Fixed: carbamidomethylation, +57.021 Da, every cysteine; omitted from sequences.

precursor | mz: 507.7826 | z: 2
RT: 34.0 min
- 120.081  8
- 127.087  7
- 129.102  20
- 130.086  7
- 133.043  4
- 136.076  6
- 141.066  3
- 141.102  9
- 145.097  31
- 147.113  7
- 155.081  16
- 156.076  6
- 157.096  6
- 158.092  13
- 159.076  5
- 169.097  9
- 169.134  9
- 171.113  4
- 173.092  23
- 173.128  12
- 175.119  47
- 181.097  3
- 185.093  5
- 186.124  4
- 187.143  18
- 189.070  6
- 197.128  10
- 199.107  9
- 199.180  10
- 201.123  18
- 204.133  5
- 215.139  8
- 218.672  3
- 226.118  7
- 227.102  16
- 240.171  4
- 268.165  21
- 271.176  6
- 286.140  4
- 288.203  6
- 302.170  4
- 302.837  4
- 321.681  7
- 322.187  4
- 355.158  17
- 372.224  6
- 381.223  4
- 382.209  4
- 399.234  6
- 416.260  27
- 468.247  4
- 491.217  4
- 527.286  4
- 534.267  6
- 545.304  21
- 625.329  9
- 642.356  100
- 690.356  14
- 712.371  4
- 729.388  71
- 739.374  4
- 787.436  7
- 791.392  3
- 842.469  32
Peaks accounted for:
175.119 y(1) +R
288.203 y(2) +L
416.260 y(3) +Q
545.304 y(4) +E
642.356 y(5) +P
321.681 y(5)²⁺
729.388 y(6) +S
842.469 y(7) +L
173.092 b(2) +AT
158.092 y(1)-NH3
271.176 y(2)-NH3
399.234 y(3)-NH3
625.329 y(5)-NH3
155.081 b(2)-H2O
268.165 b(3)-H2O
145.097 a(2)
157.096 SP-CO internal
173.128 LS-CO internal
185.093 SP internal
187.143 TL-CO internal
197.128 TL-H2O internal
199.107 PE-CO internal
201.123 LS internal
215.139 TL internal
227.102 PE internal
302.170 TLS internal
355.158 PEQ internal
468.247 PEQL internal
Peptide matches: {"ATLSPEQLR": "99%"}
Chemical formula: C43H75N13O15
Calculated mass: 1013.5506 Da
Intensity explained: 72%
Cleavages seen: 7 of 8
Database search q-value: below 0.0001
Protein: Cell division protein FtsN (ftsN, B4F173)
Position in protein: 114-122
Neutral mass: 1013.551 Da
Order not fixed by the main ion series: A1-T2

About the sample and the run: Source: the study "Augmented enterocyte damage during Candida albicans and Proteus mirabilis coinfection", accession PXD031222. Organisms in this study: Candida albicans and Proteus mirabilis HI4320. Sample details: strain: HI4320; medium: KBM cell culture medium; treatment: none (unconditioned medium); time: 5 h. Proteolytic enzyme: trypsin. Acquisition was done on Q Exactive HF.